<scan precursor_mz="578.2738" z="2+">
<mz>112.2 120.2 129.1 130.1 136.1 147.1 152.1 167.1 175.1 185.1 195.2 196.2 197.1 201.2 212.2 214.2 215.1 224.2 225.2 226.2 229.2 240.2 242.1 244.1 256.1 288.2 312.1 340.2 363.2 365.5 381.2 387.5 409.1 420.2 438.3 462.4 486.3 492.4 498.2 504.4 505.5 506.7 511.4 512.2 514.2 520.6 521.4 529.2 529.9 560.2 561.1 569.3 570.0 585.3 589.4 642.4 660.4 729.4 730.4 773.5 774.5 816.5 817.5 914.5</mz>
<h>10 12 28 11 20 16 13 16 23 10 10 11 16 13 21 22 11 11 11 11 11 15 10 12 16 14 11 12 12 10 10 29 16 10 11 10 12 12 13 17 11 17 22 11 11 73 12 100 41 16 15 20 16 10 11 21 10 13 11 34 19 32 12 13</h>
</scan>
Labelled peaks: y1+ at 175.1, a2+ at 214.2, b2-H2O+ at 224.2, b2-NH3+ at 225.2, b2+ at 242.1, y2+ at 288.2, b3-NH3+ at 312.1, y4+ at 504.4, prec-H3PO4++ at 529.2, prec-H2O++ at 569.3, y6+ at 660.4, y7-H3PO4+ at 729.4, y8-H3PO4+ at 816.5, y8-H3PO4+ iso1 at 817.5, y8+ at 914.5
Rank 1: QLSS(+79.97)GVSEIR - leaning, 80%; or QLSSGVS(+79.97)EIR - doubtful, 15%
Protein: Heat shock protein beta-1 (HSPB1, P04792) | Taxon: Homo sapiens | Precursor neutral mass: 1154.533 Da

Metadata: Source organism: Homo sapiens. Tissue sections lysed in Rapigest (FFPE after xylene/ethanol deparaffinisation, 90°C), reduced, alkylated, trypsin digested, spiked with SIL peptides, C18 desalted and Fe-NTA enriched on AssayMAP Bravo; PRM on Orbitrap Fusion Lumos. Recorded for this sample: material: fresh frozen brain tissue; clinical group: normal brain. The spectra were recorded on Orbitrap Fusion Lumos. Fragment masses are of low resolution, good to about 0.5 m/z.